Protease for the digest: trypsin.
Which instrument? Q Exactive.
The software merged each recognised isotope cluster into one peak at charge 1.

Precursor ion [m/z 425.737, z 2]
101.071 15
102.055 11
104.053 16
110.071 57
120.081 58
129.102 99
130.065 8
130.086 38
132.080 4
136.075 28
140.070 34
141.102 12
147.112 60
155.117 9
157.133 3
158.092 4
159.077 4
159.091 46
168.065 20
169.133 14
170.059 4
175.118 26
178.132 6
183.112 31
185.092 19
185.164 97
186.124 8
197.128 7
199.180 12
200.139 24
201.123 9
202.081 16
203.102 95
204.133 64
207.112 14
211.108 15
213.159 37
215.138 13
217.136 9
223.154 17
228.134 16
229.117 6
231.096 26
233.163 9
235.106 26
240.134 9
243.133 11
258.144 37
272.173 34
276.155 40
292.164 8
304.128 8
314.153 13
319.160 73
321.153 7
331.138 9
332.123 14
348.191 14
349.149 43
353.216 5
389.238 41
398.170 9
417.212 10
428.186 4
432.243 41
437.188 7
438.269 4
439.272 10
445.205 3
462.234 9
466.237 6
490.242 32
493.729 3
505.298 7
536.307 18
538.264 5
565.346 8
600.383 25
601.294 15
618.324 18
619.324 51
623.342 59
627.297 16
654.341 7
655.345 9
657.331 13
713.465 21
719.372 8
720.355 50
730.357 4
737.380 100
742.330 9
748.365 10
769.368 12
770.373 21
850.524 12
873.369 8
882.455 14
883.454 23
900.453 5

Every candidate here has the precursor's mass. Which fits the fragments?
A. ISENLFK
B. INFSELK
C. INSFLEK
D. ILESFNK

C, which is INSFLEK. Matched b and y ions stand at 3 for A, 6 for B, 8 for C and 2 for D.

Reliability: firm, 99%
Assignments:
147.112: y(1)
276.155: y(2)
389.238: y(3)
536.307: y(4)
623.342: y(5)
737.380: y(6)
228.134: b(2)
462.234: b(4)
129.102: y(1)-H2O
130.086: y(1)-NH3
258.144: y(2)-H2O
719.372: y(6)-H2O
720.355: y(6)-NH3
211.108: b(2)-NH3
445.205: b(4)-NH3
200.139: a(2)
331.138: int. NSF-H2O
348.191: int. SFL
349.149: int. NSF
102.055: E immonium
120.081: F immonium